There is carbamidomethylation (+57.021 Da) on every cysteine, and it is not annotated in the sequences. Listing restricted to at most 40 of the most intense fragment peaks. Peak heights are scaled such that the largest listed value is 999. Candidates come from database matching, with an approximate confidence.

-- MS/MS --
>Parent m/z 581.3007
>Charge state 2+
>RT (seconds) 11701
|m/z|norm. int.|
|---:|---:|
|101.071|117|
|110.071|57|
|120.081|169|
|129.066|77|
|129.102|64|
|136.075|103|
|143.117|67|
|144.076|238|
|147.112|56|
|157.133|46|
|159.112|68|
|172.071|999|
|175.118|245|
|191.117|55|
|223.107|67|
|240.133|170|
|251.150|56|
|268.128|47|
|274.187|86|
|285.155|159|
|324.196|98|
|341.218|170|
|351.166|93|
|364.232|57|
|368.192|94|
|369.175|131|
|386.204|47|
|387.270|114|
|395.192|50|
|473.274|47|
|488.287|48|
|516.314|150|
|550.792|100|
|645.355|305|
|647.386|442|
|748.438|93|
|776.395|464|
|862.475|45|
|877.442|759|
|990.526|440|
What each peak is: 175.12 [y1] | 274.19 [y2] | 387.27 [y3] | 516.31 [y4] | 645.36 [y5] | 776.40 [y6] | 877.44 [y7] | 990.53 [y8] | 172.07 [b1] | 285.16 [b2] | 386.20 [b3] | 268.13 [b2-17] | 368.19 [b3-18] | 369.18 [b3-17] | 144.08 [a1] | 101.07 [immonium Q]
Shortlist:
  [Carbamyl]-QITMEELVR (prob. 0.99)
Precursor error: +0.8 ppm | Cleavages seen: 8 of 8 | Order not fixed by the main ion series: none

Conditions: The biological source of the sample is Homo sapiens. Sample conditions: material: cell line; strain: 59M. The protein sample was treated with trypsin for digestion. Fragmentation technique: HCD.